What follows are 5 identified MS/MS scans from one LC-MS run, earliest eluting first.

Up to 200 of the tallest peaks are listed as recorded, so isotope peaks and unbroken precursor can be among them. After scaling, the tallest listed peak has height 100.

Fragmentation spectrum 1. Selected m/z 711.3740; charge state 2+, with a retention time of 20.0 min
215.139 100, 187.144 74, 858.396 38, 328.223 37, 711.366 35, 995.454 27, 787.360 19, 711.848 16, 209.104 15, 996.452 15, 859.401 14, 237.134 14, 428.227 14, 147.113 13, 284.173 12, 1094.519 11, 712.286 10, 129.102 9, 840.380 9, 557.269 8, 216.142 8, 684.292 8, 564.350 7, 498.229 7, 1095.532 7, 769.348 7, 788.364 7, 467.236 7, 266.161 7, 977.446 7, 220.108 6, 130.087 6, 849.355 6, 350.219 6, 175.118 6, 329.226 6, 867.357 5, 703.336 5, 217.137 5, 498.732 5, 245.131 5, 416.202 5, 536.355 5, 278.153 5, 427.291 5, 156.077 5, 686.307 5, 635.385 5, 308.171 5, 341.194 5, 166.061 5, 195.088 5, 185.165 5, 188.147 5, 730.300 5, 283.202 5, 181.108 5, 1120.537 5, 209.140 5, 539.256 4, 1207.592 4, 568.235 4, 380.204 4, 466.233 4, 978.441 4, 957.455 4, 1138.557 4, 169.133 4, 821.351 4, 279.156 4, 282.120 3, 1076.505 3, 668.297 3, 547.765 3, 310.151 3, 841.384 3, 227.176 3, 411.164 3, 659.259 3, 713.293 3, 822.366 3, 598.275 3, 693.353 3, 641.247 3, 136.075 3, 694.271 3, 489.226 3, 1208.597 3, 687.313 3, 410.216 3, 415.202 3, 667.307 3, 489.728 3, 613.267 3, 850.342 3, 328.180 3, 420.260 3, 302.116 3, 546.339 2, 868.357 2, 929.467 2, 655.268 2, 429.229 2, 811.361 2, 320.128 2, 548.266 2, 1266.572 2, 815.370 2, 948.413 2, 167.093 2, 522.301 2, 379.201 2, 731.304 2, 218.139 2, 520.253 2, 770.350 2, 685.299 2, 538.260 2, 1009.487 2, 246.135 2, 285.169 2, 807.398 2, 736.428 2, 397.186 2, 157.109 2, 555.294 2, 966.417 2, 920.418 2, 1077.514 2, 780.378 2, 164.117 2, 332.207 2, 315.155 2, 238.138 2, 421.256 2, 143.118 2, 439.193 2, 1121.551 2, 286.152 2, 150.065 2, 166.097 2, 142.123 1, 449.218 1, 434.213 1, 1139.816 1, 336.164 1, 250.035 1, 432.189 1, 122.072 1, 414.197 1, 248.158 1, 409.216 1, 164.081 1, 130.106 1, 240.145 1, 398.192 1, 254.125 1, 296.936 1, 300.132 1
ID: TLIVHATEESGHK
Posterior probability: 99%
Chemical formula: C61H100N18O21
Calculated monoisotopic mass: 1420.7310 Da
Precursor error: +1.7 ppm
Explained intensity: 67%
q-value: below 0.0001
From protein: Proline--tRNA ligase (proS, B4F249)
What each peak is:
129.102: y1-18
130.087: y1-17
130.106: y1-18 iso1
147.113: y1
167.093: int. GH-28
181.108: int. HA-28
187.144: a2
188.147: a2 iso1
195.088: int. GH
209.104: int. HA
209.140: int. VH-28
215.139: b2
216.142: b2 iso1
227.176: int. LI
237.134: int. VH
238.138: int. VH iso1
266.161: y2-18
282.120: int. SGH
284.173: y2
308.171: int. VHA
310.151: int. HAT
328.223: b3
329.226: b3 iso1
341.194: y3
350.219: int. IVH
409.216: int. VHAT
410.216: y4-18
411.164: int. ESGH
421.256: int. IVHA
427.291: b4
428.227: y4
429.229: y4 iso1
439.193: int. HATE
489.226: y9-18^2+
489.728: y9-18^2+ iso1
498.229: y9^2+
498.732: y9^2+ iso1
536.355: a5
539.256: y5-18
546.339: b5-18
547.765: y10^2+
548.266: y10^2+ iso1
557.269: y5
564.350: b5
635.385: b6
668.297: y6-18
686.307: y6
687.313: y6 iso1
736.428: b7
769.348: y7-18
770.350: y7-18 iso1
787.360: y7
788.364: y7 iso1
840.380: y8-18
841.384: y8-18 iso1
858.396: y8
859.401: y8 iso1
977.446: y9-18
978.441: y9-18 iso1
995.454: y9
996.452: y9 iso1
1076.505: y10-18
1077.514: y10-18 iso1
1094.519: y10
1095.532: y10 iso1
1138.557: b11
1207.592: y11
1208.597: y11 iso1

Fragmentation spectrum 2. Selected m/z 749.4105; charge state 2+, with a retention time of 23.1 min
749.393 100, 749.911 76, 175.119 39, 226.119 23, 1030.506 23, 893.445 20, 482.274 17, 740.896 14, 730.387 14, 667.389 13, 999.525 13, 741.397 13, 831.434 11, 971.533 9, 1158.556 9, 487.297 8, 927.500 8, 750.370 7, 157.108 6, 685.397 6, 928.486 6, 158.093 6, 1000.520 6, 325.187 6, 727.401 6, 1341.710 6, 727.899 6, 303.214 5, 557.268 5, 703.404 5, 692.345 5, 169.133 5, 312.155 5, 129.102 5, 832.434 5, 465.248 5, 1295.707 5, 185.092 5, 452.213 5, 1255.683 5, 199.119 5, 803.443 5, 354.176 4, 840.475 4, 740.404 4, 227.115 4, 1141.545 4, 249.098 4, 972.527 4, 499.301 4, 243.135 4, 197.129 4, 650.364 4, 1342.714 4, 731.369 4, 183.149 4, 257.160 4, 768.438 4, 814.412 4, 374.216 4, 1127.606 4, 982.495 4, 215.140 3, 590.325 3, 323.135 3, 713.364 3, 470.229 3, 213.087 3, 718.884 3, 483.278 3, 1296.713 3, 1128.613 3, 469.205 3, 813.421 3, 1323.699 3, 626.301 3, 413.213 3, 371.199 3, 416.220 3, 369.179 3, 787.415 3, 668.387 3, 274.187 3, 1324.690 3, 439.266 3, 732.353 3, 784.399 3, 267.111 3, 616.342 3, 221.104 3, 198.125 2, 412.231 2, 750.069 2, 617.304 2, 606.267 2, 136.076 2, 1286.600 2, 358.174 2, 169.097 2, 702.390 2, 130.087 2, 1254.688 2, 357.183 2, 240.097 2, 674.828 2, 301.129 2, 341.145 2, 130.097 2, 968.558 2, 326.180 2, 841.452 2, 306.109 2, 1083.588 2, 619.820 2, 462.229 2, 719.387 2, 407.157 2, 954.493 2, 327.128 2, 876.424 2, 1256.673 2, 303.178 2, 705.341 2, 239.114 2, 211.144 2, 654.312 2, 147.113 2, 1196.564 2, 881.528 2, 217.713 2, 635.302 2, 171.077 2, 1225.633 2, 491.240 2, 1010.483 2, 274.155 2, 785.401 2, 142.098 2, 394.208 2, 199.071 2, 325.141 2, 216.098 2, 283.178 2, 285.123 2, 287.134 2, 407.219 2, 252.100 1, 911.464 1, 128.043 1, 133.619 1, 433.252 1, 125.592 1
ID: RSATNSLTPAPQVR
Posterior probability: 99%
Chemical formula: C62H108N22O21
Calculated monoisotopic mass: 1496.8059 Da
Precursor error: +0.3 ppm
Explained intensity: 33%
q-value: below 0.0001
From protein: Formate dehydrogenase iron-sulfur subunit (fdoH, B4F0S3)
What each peak is:
157.108: y1-18
158.093: y1-17
175.119: y1
227.115: b2-17
257.160: y2-17
274.187: y2
287.134: int. ATN
325.187: int. PQV
357.183: b7-17^2+
394.208: int. PAPQ
407.219: b8-18^2+
416.220: b4
482.274: y4-17
483.278: y4-17 iso1
499.301: y4
617.304: b6
650.364: y6-17
667.389: y6
668.387: y6 iso1
702.390: a7
713.364: b7-17
730.387: b7
740.404: precursor-18^2+
740.896: precursor-17^2+
741.397: precursor-17^2+ iso1
768.438: y7
803.443: a8
813.421: b8-18
814.412: b8-17
831.434: b8
832.434: b8 iso1
881.528: y8
911.464: b9-17
928.486: b9
968.558: y9
971.533: a10
982.495: b10-17
999.525: b10
1000.520: b10 iso1
1254.688: y12
1295.707: a13
1296.713: a13 iso1
1323.699: b13
1341.710: y13
1342.714: y13 iso1
Likely also present: DPQQHYNELAQR (2+), giving b2 213.087, y2 303.178, b3 341.145, y3 374.216, b4 469.205, y4 487.297, b5 606.267, y5 616.342, y7 893.445, y8 1030.506

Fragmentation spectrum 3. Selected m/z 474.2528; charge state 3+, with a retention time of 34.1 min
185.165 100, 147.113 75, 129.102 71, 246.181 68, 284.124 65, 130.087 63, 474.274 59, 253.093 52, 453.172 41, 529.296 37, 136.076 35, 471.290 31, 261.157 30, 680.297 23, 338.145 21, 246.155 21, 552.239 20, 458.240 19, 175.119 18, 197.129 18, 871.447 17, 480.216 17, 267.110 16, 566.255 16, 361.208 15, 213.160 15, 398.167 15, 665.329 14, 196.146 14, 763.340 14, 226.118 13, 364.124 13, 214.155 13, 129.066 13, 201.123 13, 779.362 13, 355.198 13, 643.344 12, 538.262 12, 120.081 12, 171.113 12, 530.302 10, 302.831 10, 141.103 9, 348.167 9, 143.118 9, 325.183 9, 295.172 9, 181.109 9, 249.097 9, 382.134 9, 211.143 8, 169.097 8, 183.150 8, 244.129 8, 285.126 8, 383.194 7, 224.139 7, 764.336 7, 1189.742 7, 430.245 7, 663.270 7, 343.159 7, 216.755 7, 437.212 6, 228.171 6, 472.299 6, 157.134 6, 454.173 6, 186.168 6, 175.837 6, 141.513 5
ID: LVAEHDINPADVK
Posterior probability: 99%
Chemical formula: C62H101N17O21
Calculated monoisotopic mass: 1419.7358 Da
Precursor error: +0.5 ppm
Explained intensity: 53%
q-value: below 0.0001
From protein: Dihydrolipoyllysine-residue succinyltransferase component of 2-oxoglutarate dehydrogenase complex (sucB, B4ESR0)
What each peak is:
129.102: y1-18
130.087: y1-17
147.113: y1
181.109: y3^2+
185.165: a2
186.168: a2 iso1
213.160: b2
228.171: y2-18
246.181: y2
284.124: int. PAD
285.126: int. PAD iso1
338.145: int. AEH
343.159: int. DIN
361.208: y3
364.124: int. EHD-18
382.134: int. EHD
383.194: int. PADV
398.167: int. NPAD
437.212: int. VAEH
453.172: int. AEHD
454.173: int. AEHD iso1
480.216: int. HDIN
529.296: y5
530.302: y5 iso1
643.344: y6
665.329: b6
871.447: y8

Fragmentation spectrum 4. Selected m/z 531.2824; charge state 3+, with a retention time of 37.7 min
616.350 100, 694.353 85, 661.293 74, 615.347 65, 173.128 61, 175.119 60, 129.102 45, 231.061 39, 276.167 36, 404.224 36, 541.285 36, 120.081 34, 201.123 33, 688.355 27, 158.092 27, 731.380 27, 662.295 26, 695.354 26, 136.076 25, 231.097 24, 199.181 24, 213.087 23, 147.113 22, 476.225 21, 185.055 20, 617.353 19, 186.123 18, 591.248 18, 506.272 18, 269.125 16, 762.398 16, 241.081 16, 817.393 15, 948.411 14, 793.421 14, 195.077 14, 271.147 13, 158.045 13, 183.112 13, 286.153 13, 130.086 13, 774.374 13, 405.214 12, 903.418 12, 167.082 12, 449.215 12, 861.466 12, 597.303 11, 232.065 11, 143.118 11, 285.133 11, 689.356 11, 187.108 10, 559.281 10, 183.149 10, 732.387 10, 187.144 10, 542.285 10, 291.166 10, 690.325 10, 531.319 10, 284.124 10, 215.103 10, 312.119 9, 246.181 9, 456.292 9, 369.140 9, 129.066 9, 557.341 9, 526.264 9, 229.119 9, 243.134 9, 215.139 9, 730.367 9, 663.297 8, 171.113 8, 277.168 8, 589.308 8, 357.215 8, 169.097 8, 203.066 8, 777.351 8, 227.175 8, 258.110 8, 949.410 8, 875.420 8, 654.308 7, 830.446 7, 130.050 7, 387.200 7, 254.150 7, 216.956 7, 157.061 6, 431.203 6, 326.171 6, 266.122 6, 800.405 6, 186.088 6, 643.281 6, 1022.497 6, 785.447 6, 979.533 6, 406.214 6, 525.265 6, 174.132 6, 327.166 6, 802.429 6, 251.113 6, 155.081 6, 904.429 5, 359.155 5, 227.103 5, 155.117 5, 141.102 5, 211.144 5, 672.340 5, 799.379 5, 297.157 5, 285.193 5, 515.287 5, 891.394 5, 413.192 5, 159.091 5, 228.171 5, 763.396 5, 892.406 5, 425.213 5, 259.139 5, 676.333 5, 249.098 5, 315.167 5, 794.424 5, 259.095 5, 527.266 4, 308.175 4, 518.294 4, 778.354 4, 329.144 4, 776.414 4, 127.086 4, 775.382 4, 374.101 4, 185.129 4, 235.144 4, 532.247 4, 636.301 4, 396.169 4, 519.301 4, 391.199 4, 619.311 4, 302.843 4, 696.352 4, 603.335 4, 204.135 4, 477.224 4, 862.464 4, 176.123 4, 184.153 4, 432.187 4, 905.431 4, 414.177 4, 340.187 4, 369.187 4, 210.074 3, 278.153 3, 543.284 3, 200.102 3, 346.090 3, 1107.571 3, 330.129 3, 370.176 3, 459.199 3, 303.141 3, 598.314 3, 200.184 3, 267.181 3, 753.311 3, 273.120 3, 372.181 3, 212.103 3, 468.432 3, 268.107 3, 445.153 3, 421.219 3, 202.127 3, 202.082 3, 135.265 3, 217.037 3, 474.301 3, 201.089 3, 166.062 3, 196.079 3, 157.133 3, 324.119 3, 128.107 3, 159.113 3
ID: ILEEEGKVPATYSR
Posterior probability: 90%
Chemical formula: C70H114N18O24
Calculated monoisotopic mass: 1590.8253 Da
Precursor error: +0.0 ppm
Explained intensity: 15%
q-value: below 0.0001
From protein: DNA-directed RNA polymerase subunit beta' (rpoC, B4EYU8)
What each peak is:
136.076: imm(Y)
158.092: y1-17
175.119: y1
176.123: y1 iso1
199.181: a2
200.184: a2 iso1
227.175: b2
425.213: y3
526.264: y4
527.266: y4 iso1
597.303: y5
694.353: y6
695.354: y6 iso1
696.352: y6 iso2
793.421: y7
794.424: y7 iso1
1107.571: y10
Likely also present: ERYPDIEFHQTR (3+), giving y2 276.167, b2 286.153, y3 404.224, b3 449.215, y4 541.285, b5 661.293, y5 688.355, b6 774.374, y6 817.393, b7 903.418

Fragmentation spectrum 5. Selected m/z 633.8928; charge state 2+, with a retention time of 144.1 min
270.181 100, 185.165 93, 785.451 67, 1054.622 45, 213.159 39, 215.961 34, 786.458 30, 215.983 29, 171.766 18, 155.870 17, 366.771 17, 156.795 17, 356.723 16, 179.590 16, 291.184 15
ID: VIGVIPTLLEGR
Posterior probability: 90%
Chemical formula: C58H103N15O16
Calculated monoisotopic mass: 1265.7707 Da
Precursor error: +0.3 ppm
Explained intensity: 67%
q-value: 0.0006
From protein: Cytokinin riboside 5'-monophosphate phosphoribohydrolase (PMI0633, B4ESX3)
What each peak is:
185.165: a2
213.159: b2
270.181: b3
785.451: y7
786.458: y7 iso1
1054.622: y10

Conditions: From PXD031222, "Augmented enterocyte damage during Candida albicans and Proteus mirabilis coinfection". Species listed for the study: Candida albicans and Proteus mirabilis HI4320. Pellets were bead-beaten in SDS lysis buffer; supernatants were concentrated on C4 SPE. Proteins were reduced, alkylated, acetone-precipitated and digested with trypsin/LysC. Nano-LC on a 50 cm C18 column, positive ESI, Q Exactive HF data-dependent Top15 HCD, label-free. Conditions of this sample: strain: HI4320; medium: KBM cell culture medium; treatment: none (unconditioned medium); time: 5 h. Proteolytic enzyme: trypsin. Recorded on Q Exactive HF.